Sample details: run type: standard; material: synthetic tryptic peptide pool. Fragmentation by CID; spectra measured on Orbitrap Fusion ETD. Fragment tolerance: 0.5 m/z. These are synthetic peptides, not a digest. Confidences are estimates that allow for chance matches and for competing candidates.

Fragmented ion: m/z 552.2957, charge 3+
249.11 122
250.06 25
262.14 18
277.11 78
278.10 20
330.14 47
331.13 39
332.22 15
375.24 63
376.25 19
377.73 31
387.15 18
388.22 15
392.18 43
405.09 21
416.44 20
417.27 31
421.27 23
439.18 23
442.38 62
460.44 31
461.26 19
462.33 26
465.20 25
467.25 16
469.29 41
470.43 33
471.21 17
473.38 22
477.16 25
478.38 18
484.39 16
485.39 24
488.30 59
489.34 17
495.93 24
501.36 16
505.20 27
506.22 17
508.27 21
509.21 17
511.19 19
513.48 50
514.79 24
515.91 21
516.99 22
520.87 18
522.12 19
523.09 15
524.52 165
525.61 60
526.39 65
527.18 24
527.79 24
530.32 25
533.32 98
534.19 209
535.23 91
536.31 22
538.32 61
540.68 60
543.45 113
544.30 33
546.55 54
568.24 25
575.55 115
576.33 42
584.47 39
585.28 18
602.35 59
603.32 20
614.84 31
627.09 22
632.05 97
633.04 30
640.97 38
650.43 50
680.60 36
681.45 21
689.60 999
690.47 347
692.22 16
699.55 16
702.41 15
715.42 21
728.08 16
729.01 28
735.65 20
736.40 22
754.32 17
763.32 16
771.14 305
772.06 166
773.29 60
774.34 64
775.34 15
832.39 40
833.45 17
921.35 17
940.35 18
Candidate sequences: {"PSFHVWEGLNLISR": "secure"}
Theoretical neutral mass: 1653.8627 Da; Explained intensity: 10%; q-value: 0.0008; Order taken from the database: P1-H4, W6-G8, I12-R14
Fragment annotation:
  575.55 b10-18^2
  632.05 b11-18^2
  375.24 y3
  488.30 y4
  602.35 y5
  469.29 b4
  568.24 b5
  715.42 y6
  603.32 y5 13C
  376.25 y3 13C
  489.34 y4 13C